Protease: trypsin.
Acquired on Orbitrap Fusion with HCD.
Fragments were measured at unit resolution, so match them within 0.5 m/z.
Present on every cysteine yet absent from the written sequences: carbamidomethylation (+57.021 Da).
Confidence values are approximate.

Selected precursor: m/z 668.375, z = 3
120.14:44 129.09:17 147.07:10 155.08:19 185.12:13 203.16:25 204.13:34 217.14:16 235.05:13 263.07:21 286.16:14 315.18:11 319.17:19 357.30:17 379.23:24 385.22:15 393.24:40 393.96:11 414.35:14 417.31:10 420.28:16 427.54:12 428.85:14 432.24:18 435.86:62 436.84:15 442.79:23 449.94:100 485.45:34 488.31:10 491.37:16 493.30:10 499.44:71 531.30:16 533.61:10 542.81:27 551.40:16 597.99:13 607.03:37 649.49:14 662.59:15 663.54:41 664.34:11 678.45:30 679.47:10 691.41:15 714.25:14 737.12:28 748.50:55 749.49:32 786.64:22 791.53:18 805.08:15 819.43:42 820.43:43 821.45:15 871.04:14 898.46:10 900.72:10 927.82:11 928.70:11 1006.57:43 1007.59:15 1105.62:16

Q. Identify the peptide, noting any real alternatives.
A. YRKEHALVSQLFVIDGK
Confidence in the match: 99%

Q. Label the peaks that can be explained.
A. 449.94 b7 2+ | 499.44 b8 2+ | 120.14 immonium F | 1006.57 y9 | 663.54 b11 2+ | 393.24 b6 2+ | 607.03 b10 2+ | 204.13 y2 | 678.45 y6 | 737.12 b12 2+ | 542.81 b9 2+ | 786.64 b13 2+ | 319.17 y3 | 432.24 y4 | 791.53 y7 | 129.09 y1-H2O | 531.30 y5 | 420.28 a3 | 1105.62 y10 | 662.59 prec-H2O 3+ | 1007.59 y9 isotope | 714.25 y13 2+ or b5 | 597.99 b10-H2O 2+ | 900.72 b15 2+ | 898.46 b7 | 679.47 y6 isotope | 147.07 y1